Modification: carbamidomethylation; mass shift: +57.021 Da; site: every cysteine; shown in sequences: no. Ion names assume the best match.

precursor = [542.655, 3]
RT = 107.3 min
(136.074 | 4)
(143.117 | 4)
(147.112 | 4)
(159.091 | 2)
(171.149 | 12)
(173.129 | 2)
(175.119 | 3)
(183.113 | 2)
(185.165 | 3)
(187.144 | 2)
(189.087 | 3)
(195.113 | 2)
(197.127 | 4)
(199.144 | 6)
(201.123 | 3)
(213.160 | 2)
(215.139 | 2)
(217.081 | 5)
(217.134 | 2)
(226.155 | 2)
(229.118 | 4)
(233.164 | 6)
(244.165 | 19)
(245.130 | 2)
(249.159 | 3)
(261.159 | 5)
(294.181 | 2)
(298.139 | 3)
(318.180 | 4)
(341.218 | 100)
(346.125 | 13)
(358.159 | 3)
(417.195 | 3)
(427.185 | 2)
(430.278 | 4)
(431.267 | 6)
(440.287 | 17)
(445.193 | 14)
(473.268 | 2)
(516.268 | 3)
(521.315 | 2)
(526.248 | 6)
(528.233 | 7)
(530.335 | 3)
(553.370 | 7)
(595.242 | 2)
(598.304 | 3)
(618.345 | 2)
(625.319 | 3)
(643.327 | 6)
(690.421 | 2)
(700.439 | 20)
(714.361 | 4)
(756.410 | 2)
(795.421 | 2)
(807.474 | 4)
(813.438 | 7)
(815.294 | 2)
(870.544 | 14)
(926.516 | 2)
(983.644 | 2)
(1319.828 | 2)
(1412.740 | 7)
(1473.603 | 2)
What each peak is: 341.218 y3, 700.439 y6, 244.165 y2, 440.287 y4, 445.193 int(VSEE), 870.544 y8, 346.125 int(SEE), 171.149 a2, 813.438 b8, 553.370 y5, 643.327 b6, 526.248 b5-H2O, 199.144 b2, 233.164 int(IF-CO), 431.267 int(IGIF), 217.081 int(SE), 261.159 int(IF), 318.180 int(GIF), 147.112 y1, 229.118 int(EV), 197.127 int(VP), 201.123 int(EV-CO), 358.159 int(EEV), 625.319 b6-H2O, 189.087 int(SE-CO), 185.165 int(VI-CO), 195.113 int(PP), 926.516 b9, 213.160 int(VI), 756.410 b7, 795.421 b8-H2O, 226.155 y2-H2O, 294.181 int(VPP)
Possible sequences:
1) VVSEEVIGIFLVPPK (0.99)
Mods: none
Molecular formula: C78H128N16O21
Theoretical neutral mass: 1624.9440 Da
Matched intensity: 78%
Backbone bonds with an ion: 10 of 14
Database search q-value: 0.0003
Residues whose order the peaks leave open: S3-V6

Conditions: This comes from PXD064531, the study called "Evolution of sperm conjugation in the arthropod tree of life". Digestion was done with trypsin. For these measurements the instrument was Orbitrap Fusion Lumos.